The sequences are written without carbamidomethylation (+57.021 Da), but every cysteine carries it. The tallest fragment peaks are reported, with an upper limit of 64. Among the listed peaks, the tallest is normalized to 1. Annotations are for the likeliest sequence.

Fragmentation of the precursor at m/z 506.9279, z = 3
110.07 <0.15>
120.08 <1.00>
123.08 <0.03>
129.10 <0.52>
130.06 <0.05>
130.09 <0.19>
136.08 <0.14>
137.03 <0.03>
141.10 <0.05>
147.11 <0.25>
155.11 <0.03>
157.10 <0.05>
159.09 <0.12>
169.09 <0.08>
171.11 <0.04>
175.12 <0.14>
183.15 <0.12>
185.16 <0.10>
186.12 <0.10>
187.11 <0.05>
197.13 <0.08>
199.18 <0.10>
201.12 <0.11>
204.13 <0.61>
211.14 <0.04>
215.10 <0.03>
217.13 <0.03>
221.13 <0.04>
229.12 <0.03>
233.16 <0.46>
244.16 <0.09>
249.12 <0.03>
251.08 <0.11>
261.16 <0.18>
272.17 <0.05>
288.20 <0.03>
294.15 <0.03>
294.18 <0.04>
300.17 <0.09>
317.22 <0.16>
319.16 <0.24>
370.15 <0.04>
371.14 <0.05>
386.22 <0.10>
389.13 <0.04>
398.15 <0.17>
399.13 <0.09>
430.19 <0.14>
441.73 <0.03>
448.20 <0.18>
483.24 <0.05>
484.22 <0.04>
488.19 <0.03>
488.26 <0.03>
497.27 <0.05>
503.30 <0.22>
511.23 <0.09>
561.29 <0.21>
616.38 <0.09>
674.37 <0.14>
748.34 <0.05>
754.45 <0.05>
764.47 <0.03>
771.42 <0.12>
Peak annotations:
* 147.11 = y1
* 204.13 = y2
* 319.16 = y3
* 448.20 = y4
* 561.29 = y5
* 674.37 = y6
* 771.42 = y7
* 386.22 = y7(2+)
* 261.16 = b2
* 748.34 = b7
* 129.10 = y1-H2O
* 130.09 = y1-NH3
* 186.12 = y2-H2O
* 187.11 = y2-NH3
* 430.19 = y4-H2O
* 233.16 = a2
* 183.15 = internal PL-CO
* 211.14 = internal PL
* 215.10 = internal VD
* 389.13 = internal DGDT
* 120.08 = imm. F
Ranked matches:
#1 FIVDGDTPLIEN(deam)GK | 0.99
PTMs: deamidation on N12
Chemical formula: C68H107N15O24
Calculated mass: 1517.7613 Da
Bonds covered: 8 of 13
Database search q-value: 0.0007
From protein: Unconventional myosin-Id (Myo1d, Q5SYD0)
Taxon: Mus musculus
Observed mass: 1517.762 Da
Stretches of unproven order: F1-I2, V3-T7

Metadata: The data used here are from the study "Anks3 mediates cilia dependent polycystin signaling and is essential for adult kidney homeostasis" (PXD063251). Species of origin: Mus musculus. Sample conditions: strain: Pkd1 flox/flox; Pax8rtTA; TetOCre; material: primary kidney cell culture; extract: anti-Anks3 immunoprecipitate, 75 kDa gel band. Protease: trypsin. Data were collected on Q Exactive Plus.